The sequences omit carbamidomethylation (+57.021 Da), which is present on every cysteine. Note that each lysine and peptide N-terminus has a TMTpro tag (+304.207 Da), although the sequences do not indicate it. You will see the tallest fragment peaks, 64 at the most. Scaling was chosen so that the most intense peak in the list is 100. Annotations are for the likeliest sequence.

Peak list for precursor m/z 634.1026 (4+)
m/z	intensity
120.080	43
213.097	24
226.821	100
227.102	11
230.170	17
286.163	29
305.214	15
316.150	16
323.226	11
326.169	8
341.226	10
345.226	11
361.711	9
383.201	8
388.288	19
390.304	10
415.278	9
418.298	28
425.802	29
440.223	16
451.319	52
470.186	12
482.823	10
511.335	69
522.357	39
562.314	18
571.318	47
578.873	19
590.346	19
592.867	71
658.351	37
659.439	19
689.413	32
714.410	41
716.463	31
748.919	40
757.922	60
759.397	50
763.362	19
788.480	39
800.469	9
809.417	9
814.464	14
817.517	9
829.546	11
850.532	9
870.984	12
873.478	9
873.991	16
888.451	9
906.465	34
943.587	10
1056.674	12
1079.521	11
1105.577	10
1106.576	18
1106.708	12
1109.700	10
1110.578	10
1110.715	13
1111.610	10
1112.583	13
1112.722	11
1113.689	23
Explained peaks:
345.226: y3 +VAR
571.318: y5 +PE
286.163: y5^2
658.351: y6 +S
759.397: y7 +T
906.465: y8 +F
1106.576: y10 +SL
418.298: b1 +L
425.802: b2^2 +K
482.823: b3^2 +N
511.335: b4^2 +G
592.867: b5^2 +Y
714.410: b7^2 +QD
757.922: b8^2 +S
814.464: b9^2 +L
888.451: y8-H2O
748.919: b8-H2O^2
390.304: a1
227.102: int. PE
316.150: int. DSL
326.169: int. PEV
120.080: F immonium
305.214: whole tag
Candidate peptides:
1. LKNGYQDSLFTSPEVAR - 0.99
Molecular formula: C101[13C]14H183N25[15N]4O34
Error: -0.8 ppm
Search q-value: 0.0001
Precursor neutral mass: 2532.381 Da
Order not shown by the fragments: Q6-D7, P13-E14, V15-R17

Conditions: The protein sample was treated with trypsin for digestion. Source instrument: Orbitrap Fusion Lumos.